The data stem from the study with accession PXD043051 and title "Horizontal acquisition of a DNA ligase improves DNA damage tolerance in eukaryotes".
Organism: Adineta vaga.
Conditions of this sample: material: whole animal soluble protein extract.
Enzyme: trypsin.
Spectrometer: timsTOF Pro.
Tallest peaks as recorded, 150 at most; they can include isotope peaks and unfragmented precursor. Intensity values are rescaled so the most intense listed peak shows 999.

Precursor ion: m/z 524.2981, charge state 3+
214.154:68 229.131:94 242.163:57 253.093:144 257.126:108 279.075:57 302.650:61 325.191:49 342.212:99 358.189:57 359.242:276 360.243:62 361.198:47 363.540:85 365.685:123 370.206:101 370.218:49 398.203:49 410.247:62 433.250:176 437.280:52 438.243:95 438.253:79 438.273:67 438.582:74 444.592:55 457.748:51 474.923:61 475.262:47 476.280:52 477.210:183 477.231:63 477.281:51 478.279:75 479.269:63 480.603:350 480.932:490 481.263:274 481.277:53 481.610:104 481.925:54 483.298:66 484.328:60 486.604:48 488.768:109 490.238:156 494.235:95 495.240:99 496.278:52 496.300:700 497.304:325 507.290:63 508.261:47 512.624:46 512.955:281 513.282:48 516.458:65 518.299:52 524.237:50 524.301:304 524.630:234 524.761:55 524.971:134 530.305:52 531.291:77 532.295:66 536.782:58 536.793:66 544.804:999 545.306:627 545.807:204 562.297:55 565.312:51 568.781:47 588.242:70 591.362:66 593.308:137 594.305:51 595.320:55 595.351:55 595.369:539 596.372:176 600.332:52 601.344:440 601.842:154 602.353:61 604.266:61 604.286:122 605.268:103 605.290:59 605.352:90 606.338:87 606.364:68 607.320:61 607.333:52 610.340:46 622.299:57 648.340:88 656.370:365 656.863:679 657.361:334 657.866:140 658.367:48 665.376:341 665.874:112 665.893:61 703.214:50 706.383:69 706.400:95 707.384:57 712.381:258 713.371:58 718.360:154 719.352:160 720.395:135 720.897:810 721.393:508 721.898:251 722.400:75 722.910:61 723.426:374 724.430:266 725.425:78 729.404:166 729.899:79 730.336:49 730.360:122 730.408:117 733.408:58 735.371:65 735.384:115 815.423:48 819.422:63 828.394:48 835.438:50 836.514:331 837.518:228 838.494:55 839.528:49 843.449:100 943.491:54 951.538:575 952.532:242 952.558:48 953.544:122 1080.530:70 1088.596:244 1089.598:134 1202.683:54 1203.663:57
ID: IQQIHDLQVHLAR
Confidence in the match: almost certain
Other contenders: none
PTMs: none
Elemental formula: C69H115N23O19
Calculated monoisotopic mass: 1569.8740 Da
Precursor error: -0.9 ppm
Explained intensity: 60%
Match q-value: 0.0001
Observed mass: 1569.872 Da
Residues whose order the peaks leave open: L11-R13
What each peak is: 544.804: y9²⁺ | 720.897: y12-NH3²⁺ | 496.300: y4 | 656.863: y11-NH3²⁺ | 545.306: y9²⁺+i | 951.538: y8 | 595.369: y5 | 721.393: y12-NH3²⁺+i | 601.344: y10²⁺ | 723.426: y6 | 656.370: y11-H2O²⁺ | 665.376: y11²⁺ | 657.361: y11-NH3²⁺+i | 836.514: y7 | 497.304: y4+i | 524.301: precursor³⁺ | 359.242: y3 | 724.430: y6+i | 721.898: y12-NH3²⁺+2i | 1088.596: y9 | 837.518: y7+i | 545.807: y9²⁺+2i | 596.372: y5+i | 729.404: y12²⁺ | 601.842: y10²⁺+i | 718.360: b6-NH3 | 253.093: internal HD | 657.866: y11-NH3²⁺+2i | 720.395: y12-H2O²⁺ | 1089.598: y9+i | 735.384: b6 | 665.874: y11²⁺+i | 488.768: b8²⁺ | 257.126: internal QQ | 370.206: b3 | 342.212: a3 | 706.400: y6-NH3 | 494.235: internal QIHD | 229.131: y2-NH3 | 729.899: y12²⁺+i | 478.279: internal LQVH | 722.400: y12-NH3²⁺+3i | 214.154: a2 | 483.298: b4 | 479.269: y4-NH3 | 360.243: y3+i | 410.247: y7-NH3²⁺ | 707.384: a6 | 476.280: y8²⁺ | 518.299: precursor-H2O³⁺ | 486.604: y12³⁺ | 658.367: y11-NH3²⁺+3i